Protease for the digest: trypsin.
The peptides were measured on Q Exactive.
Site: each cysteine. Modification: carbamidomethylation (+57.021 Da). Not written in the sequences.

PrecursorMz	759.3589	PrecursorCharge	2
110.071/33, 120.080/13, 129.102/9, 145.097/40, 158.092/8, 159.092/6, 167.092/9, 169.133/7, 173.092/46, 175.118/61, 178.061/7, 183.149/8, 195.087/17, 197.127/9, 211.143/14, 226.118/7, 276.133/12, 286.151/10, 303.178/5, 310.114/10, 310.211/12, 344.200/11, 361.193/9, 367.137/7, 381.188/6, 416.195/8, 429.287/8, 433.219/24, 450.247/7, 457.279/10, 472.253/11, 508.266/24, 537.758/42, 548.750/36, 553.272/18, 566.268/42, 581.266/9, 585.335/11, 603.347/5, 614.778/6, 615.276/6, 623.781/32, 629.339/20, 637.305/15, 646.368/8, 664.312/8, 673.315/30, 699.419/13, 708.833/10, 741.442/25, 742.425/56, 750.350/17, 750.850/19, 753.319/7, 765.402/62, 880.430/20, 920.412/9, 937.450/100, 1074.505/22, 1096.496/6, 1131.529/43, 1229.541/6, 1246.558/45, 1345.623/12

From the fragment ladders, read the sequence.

The uncharged mass of the precursor at m/z 759.3589 (2+) is 1516.703 Da.

y ions read from the C-terminal end; the starting point is water plus a proton (19.018):
y1 175.118: +156.100 = R
y2 361.193: +186.075 = W
y3 508.266: +147.073 = F
y4 637.305: +129.039 = E
y5 765.402: +128.097 = K
y6 880.430: +115.028 = D
y7 937.450: +57.020 = G
y8 1074.505: +137.055 = H
y9 1131.529: +57.024 = G
y10 1246.558: +115.029 = D
y11 1345.623: +99.065 = V
Last y ion to MH+: 172.09 = perhaps A + T (order unknown)

The b-ion series, read from the N-terminus, with a start of 1.007 (one proton):
b2 173.092: +172.085 = perhaps A + T (order unknown)
b? 581.266: +408.174 = a stretch of undetermined residues
b? 753.319: +172.053 = perhaps D + G (order unknown)

That gives <gap 172.085>VDGHGDKEFWR; these steps do not settle the rest.

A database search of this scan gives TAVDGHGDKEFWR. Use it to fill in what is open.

- TA: calculated 172.085, observed 172.085
The whole peptide comes to 1516.706 Da, against 1516.703 measured.

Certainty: 99%
Annotated peaks:
- 175.118: y1
- 361.193: y2
- 508.266: y3
- 637.305: y4
- 765.402: y5
- 880.430: y6
- 937.450: y7
- 1074.505: y8
- 537.758: y8++
- 1131.529: y9
- 566.268: y9++
- 1246.558: y10
- 623.781: y10++
- 1345.623: y11
- 673.315: y11++
- 708.833: y12++
- 173.092: b2
- 581.266: b6
- 753.319: b8
- 158.092: y1-NH3
- 614.778: y10-H2O++
- 664.312: y11-H2O++
- 145.097: a2
- 553.272: a6
- 750.350: precursor-H2O++
- 750.850: precursor-NH3++
- 167.092: internal GH-CO
- 195.087: internal GH
- 310.114: internal DGH
- 367.137: internal DGHG
- 110.071: imm(H)
- 120.080: imm(F)
- 159.092: imm(W)
- 615.276: y10-H2O++ isotope